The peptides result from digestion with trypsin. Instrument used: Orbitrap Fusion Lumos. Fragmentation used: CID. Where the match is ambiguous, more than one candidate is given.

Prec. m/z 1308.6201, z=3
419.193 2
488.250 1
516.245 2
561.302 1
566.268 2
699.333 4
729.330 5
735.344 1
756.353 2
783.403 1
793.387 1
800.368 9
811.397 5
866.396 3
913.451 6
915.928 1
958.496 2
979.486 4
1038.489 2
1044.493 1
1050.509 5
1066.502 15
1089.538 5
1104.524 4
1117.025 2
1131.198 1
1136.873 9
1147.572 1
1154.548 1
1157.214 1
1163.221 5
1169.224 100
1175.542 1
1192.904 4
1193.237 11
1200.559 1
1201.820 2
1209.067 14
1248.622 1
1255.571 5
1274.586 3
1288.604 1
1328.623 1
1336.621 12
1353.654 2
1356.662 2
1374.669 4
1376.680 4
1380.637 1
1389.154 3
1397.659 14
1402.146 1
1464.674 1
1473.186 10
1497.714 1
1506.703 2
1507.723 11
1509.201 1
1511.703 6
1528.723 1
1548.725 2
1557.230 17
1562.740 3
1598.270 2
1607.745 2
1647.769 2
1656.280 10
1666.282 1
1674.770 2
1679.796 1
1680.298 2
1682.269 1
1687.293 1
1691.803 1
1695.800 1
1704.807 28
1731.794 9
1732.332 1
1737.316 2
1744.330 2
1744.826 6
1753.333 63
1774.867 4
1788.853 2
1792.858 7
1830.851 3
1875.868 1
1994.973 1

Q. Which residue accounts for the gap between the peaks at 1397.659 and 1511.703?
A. The step is 114.044; asparagine (N) has residue mass 114.043 and matches it.

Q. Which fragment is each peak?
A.
| m/z | ion |
|---|---|
| 419.193 | b4+ |
| 488.250 | a5+ |
| 516.245 | b5+ |
| 561.302 | int(PPPTPA) |
| 566.268 | y4+ |
| 699.333 | y11++ |
| 729.330 | y5+ |
| 756.353 | y12++ |
| 783.403 | a8+ |
| 793.387 | b8-H2O+ |
| 800.368 | y6+ |
| 811.397 | b8+ |
| 866.396 | y14++ |
| 913.451 | y7+ |
| 915.928 | y15++ |
| 979.486 | b10+ |
| 1050.509 | y8+ |
| 1066.502 | y18++ |
| 1117.025 | y19++ |
| 1147.572 | b12+ |
| 1192.904 | y33+++ |
| 1193.237 | y33+++ isotope |
| 1200.559 | y21-NH3++ |
| 1209.067 | y21++ |
| 1248.622 | b13+ |
| 1274.586 | y22++ |
| 1376.680 | b14+ |
| 1380.637 | y11-NH3+ |
| 1397.659 | y11+ |
| 1464.674 | y26-NH3++ |
| 1473.186 | y26++ |
| 1507.723 | b15+ |
| 1511.703 | y12+ |
| 1548.725 | y28-NH3++ |
| 1557.230 | y28++ |
| 1562.740 | b30++ |
| 1598.270 | b31++ |
| 1607.745 | y29++ |
| 1647.769 | y30-NH3++ |
| 1656.280 | y30++ |
| 1674.770 | y13+ |
| 1679.796 | b32++ |
| 1680.298 | b32++ isotope |
| 1691.803 | b17+ |
| 1695.800 | y31-H2O++ |
| 1704.807 | y31++ |
| 1731.794 | y14+ |
| 1744.330 | y32-H2O++ |
| 1744.826 | y32-NH3++ |
| 1753.333 | y32++ |
| 1788.853 | y33++ |
| 1792.858 | b18+ |
| 1830.851 | y15+ |

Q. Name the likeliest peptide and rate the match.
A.
- PSYAPPPTPAPATQMPSTPGFVGYNPYSHLAYNNYR: 0.99